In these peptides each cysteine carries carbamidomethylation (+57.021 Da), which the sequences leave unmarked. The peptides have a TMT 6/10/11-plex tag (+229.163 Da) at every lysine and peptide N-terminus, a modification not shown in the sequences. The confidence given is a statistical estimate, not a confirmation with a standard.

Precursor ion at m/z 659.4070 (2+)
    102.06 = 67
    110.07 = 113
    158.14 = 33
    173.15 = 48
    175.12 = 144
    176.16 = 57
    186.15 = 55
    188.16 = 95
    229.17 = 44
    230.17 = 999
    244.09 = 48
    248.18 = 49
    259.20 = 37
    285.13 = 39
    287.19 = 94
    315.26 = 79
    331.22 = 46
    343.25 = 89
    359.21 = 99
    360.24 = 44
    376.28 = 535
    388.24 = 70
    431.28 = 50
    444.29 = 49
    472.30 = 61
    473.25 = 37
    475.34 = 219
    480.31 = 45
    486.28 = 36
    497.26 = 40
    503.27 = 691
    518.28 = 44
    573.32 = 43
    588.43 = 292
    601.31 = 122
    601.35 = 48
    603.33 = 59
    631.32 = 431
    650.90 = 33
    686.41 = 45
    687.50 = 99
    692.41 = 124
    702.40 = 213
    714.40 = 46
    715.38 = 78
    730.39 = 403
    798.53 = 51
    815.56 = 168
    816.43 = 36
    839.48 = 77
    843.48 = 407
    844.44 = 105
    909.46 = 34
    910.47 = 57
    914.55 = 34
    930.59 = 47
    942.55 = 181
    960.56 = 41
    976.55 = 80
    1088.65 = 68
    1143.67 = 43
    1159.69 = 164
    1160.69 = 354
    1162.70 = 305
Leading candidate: GTDQVLVK
Probability: 0.99
Mods: only the fixed ones
Elemental formula: C53[13C]8H106N12[15N]2O17
Precursor error: -5.7 ppm
Share of listed intensity explained: 61%
From protein: Titin (Ttn, A2ASS6)
Assigned peaks: 230.17 cleaved tag, 244.09 DQ internal, 259.20 a1, 287.19 b1, 360.24 a2, 376.28 y1, 388.24 b2, 475.34 y2, 503.27 b3, 588.43 y3, 603.33 a4, 631.32 b4, 650.90 parent-NH3^2, 687.50 y4, 702.40 a5, 730.39 b5, 798.53 y5-NH3, 815.56 y5, 843.48 b6, 914.55 a7, 930.59 y6, 942.55 b7

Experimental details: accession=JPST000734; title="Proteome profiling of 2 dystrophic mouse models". The sample under study is from Mus musculus. Sample conditions: strain: C57BL/6 background; material: tibialis anterior muscle; health: mixed: healthy and Duchenne muscular dystrophy models; time: 16 weeks of age; multiplexed genotypes: wild type, mdx, mdx52 (3 mice each). The proteins were cleaved with trypsin. For these measurements the instrument was Q Exactive and fragmentation was done by HCD.